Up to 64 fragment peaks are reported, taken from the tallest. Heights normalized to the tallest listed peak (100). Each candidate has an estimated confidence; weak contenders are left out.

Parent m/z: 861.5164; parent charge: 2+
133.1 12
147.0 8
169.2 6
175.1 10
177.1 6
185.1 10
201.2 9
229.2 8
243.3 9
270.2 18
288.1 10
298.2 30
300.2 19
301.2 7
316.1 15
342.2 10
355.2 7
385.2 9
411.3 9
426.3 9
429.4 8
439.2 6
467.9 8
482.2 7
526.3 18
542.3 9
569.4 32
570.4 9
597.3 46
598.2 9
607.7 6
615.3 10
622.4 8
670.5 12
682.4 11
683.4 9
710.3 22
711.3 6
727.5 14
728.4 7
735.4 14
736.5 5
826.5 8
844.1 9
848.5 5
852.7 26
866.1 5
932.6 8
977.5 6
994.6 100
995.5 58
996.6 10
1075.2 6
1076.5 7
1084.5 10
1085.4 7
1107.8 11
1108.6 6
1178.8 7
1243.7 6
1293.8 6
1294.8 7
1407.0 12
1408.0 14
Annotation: {"y1": 147.0, "a1": 175.1, "y2-NH3": 243.3, "a2": 288.1, "b2-H2O": 298.2, "b2": 316.1, "y3-H2O": 355.2, "b3-H2O": 411.3, "b3": 429.4, "b4-H2O": 526.3, "y5": 569.4, "y5+i": 570.4, "b5-H2O": 597.3, "b5-H2O+i": 598.2, "b5": 615.3, "y6": 670.5, "b6-H2O": 710.3, "b6-H2O+i": 711.3, "y7": 727.5, "y8": 826.5, "prec-H2O²⁺": 852.7, "y10": 994.6, "y11": 1107.8, "y11+i": 1108.6, "y12": 1178.8, "y13": 1293.8, "y14": 1407.0}
Likeliest peptide: W(ox)LLDALPAVGTPVIIK (medium)
Measured neutral mass: 1721.018 Da

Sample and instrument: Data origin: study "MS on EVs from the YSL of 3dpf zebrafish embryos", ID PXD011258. Material from Danio rerio was analysed. Experimental condition: material: extracellular vesicles. For digestion, trypsin was used. Run on LTQ Orbitrap, fragmented with HCD. MS2 resolution: low (0.5 m/z tolerance).